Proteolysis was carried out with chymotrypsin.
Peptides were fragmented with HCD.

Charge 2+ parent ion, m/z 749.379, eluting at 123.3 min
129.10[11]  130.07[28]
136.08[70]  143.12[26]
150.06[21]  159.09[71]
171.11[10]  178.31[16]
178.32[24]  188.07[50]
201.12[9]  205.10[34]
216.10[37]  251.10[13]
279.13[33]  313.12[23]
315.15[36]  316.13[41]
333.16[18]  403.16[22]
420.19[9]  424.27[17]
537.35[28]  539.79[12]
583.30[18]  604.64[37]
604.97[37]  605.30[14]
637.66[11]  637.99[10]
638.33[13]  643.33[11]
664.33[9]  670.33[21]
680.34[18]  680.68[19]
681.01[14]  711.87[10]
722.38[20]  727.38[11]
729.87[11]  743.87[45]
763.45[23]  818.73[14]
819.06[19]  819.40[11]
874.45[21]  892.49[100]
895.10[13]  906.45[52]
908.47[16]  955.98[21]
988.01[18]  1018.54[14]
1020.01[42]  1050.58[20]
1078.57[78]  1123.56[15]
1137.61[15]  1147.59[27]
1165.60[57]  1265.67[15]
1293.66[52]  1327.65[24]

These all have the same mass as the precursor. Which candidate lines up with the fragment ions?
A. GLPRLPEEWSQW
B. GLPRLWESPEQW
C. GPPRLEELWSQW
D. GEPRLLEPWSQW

A: GLPRLPEEWSQW. How many b and y ions match? 15 for A, 10 for B, 9 for C and 9 for D.

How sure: 99%
Ion assignments:
  143.12 a(2)
  159.09 Imm-W
  171.11 b(2)
  205.10 y(1)
  216.10 int. SQ
  315.15 y(2)-H2O
  316.13 y(2)-NH3
  333.16 y(2)
  403.16 y(3)-NH3
  420.19 y(3)
  424.27 b(4)
  537.35 b(5)
  539.79 b(9)++
  583.30 b(10)++
  638.33 b(11)-H2O++
  664.33 y(10)++
  711.87 y(11)-H2O++
  722.38 int. PRLPEE
  763.45 b(7)
  892.49 b(8)
  1050.58 a(9)
  1078.57 b(9)
  1137.61 a(10)
  1147.59 b(10)-H2O
  1165.60 b(10)
  1265.67 a(11)
  1293.66 b(11)
  1327.65 y(10)